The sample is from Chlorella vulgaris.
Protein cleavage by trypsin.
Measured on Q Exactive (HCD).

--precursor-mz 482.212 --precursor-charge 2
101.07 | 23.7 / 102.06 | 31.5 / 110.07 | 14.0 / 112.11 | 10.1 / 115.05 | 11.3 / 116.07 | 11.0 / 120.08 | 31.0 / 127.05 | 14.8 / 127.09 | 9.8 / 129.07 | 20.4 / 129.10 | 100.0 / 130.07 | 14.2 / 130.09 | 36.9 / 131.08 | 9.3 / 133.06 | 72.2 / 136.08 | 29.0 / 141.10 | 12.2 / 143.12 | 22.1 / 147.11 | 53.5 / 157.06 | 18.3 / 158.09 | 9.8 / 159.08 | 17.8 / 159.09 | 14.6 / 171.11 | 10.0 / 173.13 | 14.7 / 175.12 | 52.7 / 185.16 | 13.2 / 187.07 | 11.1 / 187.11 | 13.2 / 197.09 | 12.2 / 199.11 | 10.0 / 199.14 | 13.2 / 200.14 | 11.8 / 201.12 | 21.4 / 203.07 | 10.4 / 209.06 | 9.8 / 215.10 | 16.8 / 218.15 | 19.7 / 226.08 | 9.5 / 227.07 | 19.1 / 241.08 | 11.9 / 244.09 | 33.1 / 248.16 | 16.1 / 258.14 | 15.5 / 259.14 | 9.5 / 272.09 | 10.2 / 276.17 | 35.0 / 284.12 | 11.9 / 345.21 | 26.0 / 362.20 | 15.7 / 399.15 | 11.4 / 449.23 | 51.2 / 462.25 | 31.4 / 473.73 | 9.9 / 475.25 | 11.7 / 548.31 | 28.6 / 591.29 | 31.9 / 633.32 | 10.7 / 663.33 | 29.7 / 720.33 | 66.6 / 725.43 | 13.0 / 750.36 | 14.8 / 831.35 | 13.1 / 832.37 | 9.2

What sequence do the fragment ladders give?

The 2+ precursor at m/z 482.212 corresponds to a neutral mass of 962.409 Da.

Start at 19.018 (water plus a proton) and follow the y series from the C-terminus:
y1 175.12: +156.10 = R
y2 276.17: +101.05 = T
y3 462.25: +186.08 = W
y4 591.29: +129.04 = E
y5 720.33: +129.04 = E
Between the last y ion and the whole peptide (MH+): 243.09 = a gap consistent with D + Q, or E + N, or G + W

Combined: (243.09 Da)EEWTR. These steps give only the mass of each gap.

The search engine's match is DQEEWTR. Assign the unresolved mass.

243.09: DQ, 243.086 by calculation
Calculated mass 962.409 Da; observed 962.409 Da.

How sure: almost certain, 99%
Fragment ions: 101.07 = Q immonium, 102.06 = E immonium, 158.09 = y1-NH3, 159.09 = W immonium, 175.12 = y1, 226.08 = b2-H2O, 227.07 = b2-NH3, 244.09 = b2, 259.14 = y2-NH3, 276.17 = y2, 462.25 = y3, 591.29 = y4, 720.33 = y5